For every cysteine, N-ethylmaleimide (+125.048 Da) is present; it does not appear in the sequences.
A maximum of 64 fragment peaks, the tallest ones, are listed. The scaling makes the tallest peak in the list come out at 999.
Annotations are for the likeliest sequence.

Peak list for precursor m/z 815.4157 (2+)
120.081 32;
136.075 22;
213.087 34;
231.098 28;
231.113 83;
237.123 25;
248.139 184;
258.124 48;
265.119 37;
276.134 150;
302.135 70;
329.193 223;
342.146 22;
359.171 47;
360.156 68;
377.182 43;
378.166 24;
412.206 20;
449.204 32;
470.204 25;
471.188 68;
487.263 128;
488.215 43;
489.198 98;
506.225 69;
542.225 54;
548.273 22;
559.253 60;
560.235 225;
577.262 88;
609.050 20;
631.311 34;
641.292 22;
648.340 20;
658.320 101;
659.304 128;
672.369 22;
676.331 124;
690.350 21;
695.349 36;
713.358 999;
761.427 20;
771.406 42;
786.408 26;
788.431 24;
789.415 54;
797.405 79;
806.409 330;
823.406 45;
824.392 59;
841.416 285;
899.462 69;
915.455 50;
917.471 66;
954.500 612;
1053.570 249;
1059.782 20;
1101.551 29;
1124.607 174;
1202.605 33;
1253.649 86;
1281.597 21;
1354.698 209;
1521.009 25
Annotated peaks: 329.193 y3, 487.263 y5, 713.358 y7, 841.416 y8, 954.500 y9, 1053.570 y10, 1124.607 y11, 1253.649 y12, 1354.698 y13, 276.134 b2, 377.182 b3, 506.225 b4, 577.262 b5, 676.331 b6, 789.415 b7, 917.471 b8, 695.349 y7-H2O, 823.406 y8-H2O, 824.392 y8-NH3, 412.206 y8-H2O(2+), 258.124 b2-H2O, 359.171 b3-H2O, 360.156 b3-NH3, 488.215 b4-H2O, 489.198 b4-NH3, 559.253 b5-H2O, 560.235 b5-NH3, 658.320 b6-H2O, 659.304 b6-NH3, 771.406 b7-H2O, 899.462 b8-H2O, 248.139 a2, 648.340 a6, 806.409 precursor-H2O(2+), 213.087 internal TE-H2O, 231.098 internal TE, 302.135 internal TEA, 378.166 internal FTE, 449.204 internal FTEA, 120.081 F immonium
Top hit: QFTEAVLQPEGTPGR (99%)
Mods: none
Species: Drosophila melanogaster
Observed mass: 1628.817 Da

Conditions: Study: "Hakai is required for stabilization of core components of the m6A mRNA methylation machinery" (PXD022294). This sample is of Drosophila melanogaster origin. The protein sample was treated with trypsin for digestion. The instrument was Q Exactive Plus, and the fragmentation method was HCD.